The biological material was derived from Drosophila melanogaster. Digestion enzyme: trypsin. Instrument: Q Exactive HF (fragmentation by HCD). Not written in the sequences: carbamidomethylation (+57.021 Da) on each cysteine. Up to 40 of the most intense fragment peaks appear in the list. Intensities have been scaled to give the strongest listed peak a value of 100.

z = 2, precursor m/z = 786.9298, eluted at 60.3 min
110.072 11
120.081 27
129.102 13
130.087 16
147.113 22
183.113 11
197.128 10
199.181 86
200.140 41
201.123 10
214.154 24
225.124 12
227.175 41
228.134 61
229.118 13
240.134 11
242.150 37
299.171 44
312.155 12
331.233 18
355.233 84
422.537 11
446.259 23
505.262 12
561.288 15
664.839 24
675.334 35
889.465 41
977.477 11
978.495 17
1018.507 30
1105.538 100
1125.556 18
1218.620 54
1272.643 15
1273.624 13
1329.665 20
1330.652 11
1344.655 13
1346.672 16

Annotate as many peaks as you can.
147.11	y1
331.23	y3
446.26	y4
561.29	y5
675.33	y6
889.47	y8
1018.51	y9
1105.54	y10
1218.62	y11
1346.67	y12
227.18	b2
355.23	b3
129.10	y1-H2O
130.09	y1-NH3
1329.67	y12-NH3
664.84	y12-H2O++
199.18	a2
183.11	internal LS-H2O
200.14	internal LN-CO
201.12	internal LS
214.15	internal IQ-CO
228.13	internal LN
242.15	internal IQ

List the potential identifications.
IIQLSETLNDDALK (0.99)